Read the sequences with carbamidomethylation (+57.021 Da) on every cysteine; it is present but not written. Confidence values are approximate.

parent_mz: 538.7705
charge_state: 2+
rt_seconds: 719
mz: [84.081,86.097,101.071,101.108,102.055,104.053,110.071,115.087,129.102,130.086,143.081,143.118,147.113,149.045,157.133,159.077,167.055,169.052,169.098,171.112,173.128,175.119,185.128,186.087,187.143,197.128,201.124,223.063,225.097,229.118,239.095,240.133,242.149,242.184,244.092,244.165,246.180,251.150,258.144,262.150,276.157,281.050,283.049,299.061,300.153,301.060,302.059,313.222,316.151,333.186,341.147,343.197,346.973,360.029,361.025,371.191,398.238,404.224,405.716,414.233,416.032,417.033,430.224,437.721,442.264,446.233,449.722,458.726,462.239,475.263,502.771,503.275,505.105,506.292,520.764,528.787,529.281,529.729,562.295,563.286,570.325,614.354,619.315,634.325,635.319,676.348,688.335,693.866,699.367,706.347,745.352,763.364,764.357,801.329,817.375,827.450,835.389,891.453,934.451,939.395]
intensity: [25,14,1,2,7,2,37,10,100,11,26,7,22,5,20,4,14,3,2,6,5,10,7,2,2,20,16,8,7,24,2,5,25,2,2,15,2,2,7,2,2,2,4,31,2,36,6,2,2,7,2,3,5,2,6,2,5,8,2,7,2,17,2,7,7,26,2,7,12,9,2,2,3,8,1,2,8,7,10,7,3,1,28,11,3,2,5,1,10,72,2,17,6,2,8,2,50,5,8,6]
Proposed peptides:
1. AAVESGSAAASR (confidence 99%)
Mods: none
Chemical formula: C42H73N15O18
Calculated monoisotopic mass: 1075.5258 Da
Share of listed intensity explained: 30%
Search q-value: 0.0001
Measured neutral mass: 1075.526 Da
Residues the ladder does not order: none
Peak identities:
immonium E	102.055
a2	115.087
b2	143.081
y1	175.119
b3	242.149
y2	262.150
internal AVE	300.153
internal VES	316.151
y3	333.186
a4	343.197
b4	371.191
y4	404.224
y10-H2O++	458.726
y5	475.263
y6	562.295
y7	619.315
y8-H2O	688.335
y8	706.347
y9-H2O	817.375
y9	835.389
y10	934.451

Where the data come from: Protease for the digest: trypsin.